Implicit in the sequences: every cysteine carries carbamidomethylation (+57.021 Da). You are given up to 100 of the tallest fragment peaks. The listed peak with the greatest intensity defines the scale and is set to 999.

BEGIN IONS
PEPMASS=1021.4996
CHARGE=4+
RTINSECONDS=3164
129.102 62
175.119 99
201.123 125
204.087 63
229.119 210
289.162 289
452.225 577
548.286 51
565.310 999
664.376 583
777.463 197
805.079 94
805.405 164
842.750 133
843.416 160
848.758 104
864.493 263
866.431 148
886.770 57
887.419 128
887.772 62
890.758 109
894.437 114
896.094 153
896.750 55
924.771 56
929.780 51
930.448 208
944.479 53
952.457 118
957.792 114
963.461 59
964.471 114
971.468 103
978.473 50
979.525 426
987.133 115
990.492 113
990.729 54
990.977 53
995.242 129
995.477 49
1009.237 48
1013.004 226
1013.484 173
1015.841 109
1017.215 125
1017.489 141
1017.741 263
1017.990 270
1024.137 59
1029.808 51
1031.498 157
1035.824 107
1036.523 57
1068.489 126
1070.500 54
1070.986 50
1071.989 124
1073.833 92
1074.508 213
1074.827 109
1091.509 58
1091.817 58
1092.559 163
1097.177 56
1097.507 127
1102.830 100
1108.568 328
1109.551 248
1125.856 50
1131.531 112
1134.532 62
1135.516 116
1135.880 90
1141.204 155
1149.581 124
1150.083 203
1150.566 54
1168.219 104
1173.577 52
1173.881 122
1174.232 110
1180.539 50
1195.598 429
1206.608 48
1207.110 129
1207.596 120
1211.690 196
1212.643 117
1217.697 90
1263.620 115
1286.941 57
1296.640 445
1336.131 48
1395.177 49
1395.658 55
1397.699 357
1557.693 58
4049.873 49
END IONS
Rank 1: VEATKNETSAPFKERPTPSLNNNCTTSEDSLVLYNR
Estimated probability: 99%
Other contenders: none close
Elemental formula: C172H276N50O63S; Matched intensity: 51%; Protein match: Bifunctional glutamate/proline--tRNA ligase (EPRS1, P07814); Location: 721-756; Order taken from the database: V1-E2, A3-A10, P11-L20
Peak annotations:
175.119,y1
201.123,a2
229.119,b2
289.162,y2
452.225,y3
548.286,y4-NH3
565.310,y4
664.376,y5
777.463,y6
842.750,b23³⁺
864.493,y7
896.094,b24³⁺
929.780,b25³⁺
963.461,b26³⁺
964.471,y34⁴⁺
979.525,y8
1013.484,b10-H2O
1031.498,b10
1073.833,b29³⁺
1092.559,b20²⁺
1102.830,b30³⁺
1108.568,y9
1149.581,b21²⁺
1150.083,b21²⁺ iso1
1173.577,b32³⁺
1195.598,y10
1206.608,b22²⁺
1207.110,b22²⁺ iso1
1263.620,b23²⁺
1296.640,y11
1395.658,y24-H2O²⁺
1397.699,y12
1557.693,y13

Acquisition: Species sampled: Homo sapiens. Sample details: extract: whole proteome; method: triplex SILAC (light/medium/heavy), basic reversed-phase fractionation, Q Exactive; silac mix: light DMSO, medium lenalidomide 1 uM, heavy lenalidomide 10 uM; fraction: 03. Protein digestion was performed with trypsin. These are HCD spectra.